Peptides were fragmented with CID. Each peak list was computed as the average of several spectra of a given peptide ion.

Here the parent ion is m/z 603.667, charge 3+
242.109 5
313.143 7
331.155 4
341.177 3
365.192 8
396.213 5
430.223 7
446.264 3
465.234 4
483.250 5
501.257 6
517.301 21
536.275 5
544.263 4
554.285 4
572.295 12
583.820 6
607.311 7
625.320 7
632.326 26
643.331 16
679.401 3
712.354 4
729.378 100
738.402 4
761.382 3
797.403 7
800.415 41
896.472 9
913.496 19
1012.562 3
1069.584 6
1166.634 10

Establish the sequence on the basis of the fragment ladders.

The 3+ precursor ion, m/z 603.667, has neutral mass 1807.979 Da.

Stepping through the y ions from the C-terminus, beginning from water plus a proton (19.018):
y 446.264: +427.246 = an unassigned stretch
y 517.301: +71.037 = A
y 632.326: +115.025 = D
y 729.378: +97.052 = P
y 800.415: +71.037 = A
y 913.496: +113.081 = L/I
y 1012.562: +99.066 = V
y 1069.584: +57.022 = G
y 1166.634: +97.050 = P
How far from the last y ion to MH+? 642.35 = an unassigned stretch

b ions in order from the N-terminus, measured from a proton (1.007):
b 331.155: +330.148 = an unassigned stretch
b 430.223: +99.068 = V
b 501.257: +71.034 = A
b 572.295: +71.038 = A
b 643.331: +71.036 = A
b 797.403: +154.072 = maybe G + P; order not shown
b 896.472: +99.069 = V

Sequence with mass gaps: (330.148 Da)VAAAPGVLAPDA(427.246 Da). Read L as L or I.

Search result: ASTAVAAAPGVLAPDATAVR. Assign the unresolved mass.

The gap of 330.148 is ASTA, calculated 330.154.
The gap of 427.246 is TAVR, calculated 427.254.
Total: 1807.979 Da calculated, 1807.979 Da from the precursor.

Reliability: firm
Ion assignments:
  446.264 y4+
  517.301 y5+
  632.326 y6+
  729.378 y7+
  365.192 y7++
  800.415 y8+
  913.496 y9+
  1012.562 y10+
  1069.584 y11+
  1166.634 y12+
  583.820 y12++
  331.155 b4+
  430.223 b5+
  501.257 b6+
  572.295 b7+
  643.331 b8+
  797.403 b10+
  896.472 b11+
  712.354 y7-NH3+
  242.109 b3-H2O+
  313.143 b4-H2O+
  483.250 b6-H2O+
  554.285 b7-H2O+
  625.320 b8-H2O+